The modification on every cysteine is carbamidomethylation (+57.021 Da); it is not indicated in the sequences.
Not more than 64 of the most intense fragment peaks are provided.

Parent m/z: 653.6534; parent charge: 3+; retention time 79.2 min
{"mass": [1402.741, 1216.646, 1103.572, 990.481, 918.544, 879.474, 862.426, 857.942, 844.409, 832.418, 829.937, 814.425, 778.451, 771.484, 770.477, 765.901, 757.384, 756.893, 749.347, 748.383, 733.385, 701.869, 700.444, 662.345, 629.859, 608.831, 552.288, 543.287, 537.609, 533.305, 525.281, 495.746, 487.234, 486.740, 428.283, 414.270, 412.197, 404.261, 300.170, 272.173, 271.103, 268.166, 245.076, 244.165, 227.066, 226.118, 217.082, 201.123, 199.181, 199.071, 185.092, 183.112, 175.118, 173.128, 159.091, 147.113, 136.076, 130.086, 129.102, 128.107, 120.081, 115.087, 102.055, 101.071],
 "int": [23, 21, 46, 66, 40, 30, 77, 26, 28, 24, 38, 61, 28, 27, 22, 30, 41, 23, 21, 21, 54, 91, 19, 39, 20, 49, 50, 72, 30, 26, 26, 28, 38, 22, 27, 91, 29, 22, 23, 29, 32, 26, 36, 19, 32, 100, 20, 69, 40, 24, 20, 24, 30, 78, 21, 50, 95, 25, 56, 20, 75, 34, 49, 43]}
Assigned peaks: int. PQ (226.12) | y11++ (701.87) | y7+ (862.43) | y9-H2O++ (543.29) | y8+ (990.48) | y13++ (814.43) | y1-H2O+ (129.10) | y6+ (733.39) | y1+ (147.11) | y9++ (552.29) | a1+ (102.06) | y10++ (608.83) | y9+ (1103.57) | imm. Q (101.07) | y12-NH3++ (757.38) | y5+ (662.35) | y8-NH3++ (487.23) | b2+ (245.08) | b2-H2O+ (227.07) | y12++ (765.90) | int. PQW (412.20) | int. WL-CO (272.17) | y7-H2O+ (844.41) | y8++ (495.75) | int. PQWL (525.28) | y14++ (857.94) | y4+ (533.31) | y1-NH3+ (130.09) | int. WL (300.17) | y11+ (1402.74) | y12-H2O++ (756.89) | y8-H2O++ (486.74) | y3+ (404.26) | y10+ (1216.65) | imm. W (159.09) | a2+ (217.08) | int. SP (185.09)
Proposed peptides: {"EDSPQWLIQEAEETRK": "almost certain, 99%"}
Molecular formula: C84H131N23O31 | Monoisotopic mass: 1957.9381 Da | Bond coverage: 13 of 15 | Source protein: 4-alpha-glucanotransferase (AXG93_1175s1080, A0A176VMC8) | Residues: 669-684 | Taxon: Marchantia polymorpha | Precursor neutral mass: 1957.938 Da | Residues the ladder does not order: E1-D2, T14-R15

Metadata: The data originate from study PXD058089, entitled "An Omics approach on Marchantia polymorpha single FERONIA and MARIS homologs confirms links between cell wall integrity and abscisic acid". Taxonomy: Marchantia polymorpha. Sample conditions: run type: fraction series; material: thallus with rhizoids; pooled conditions: Tak-1, Tak-2, Mpfer-1, Mpmri-1; extract: strong cation exchange fractionation; fraction: SCX fraction 8. The peptides result from digestion with trypsin. The instrument in this experiment was Q Exactive Plus; ions were fragmented by HCD.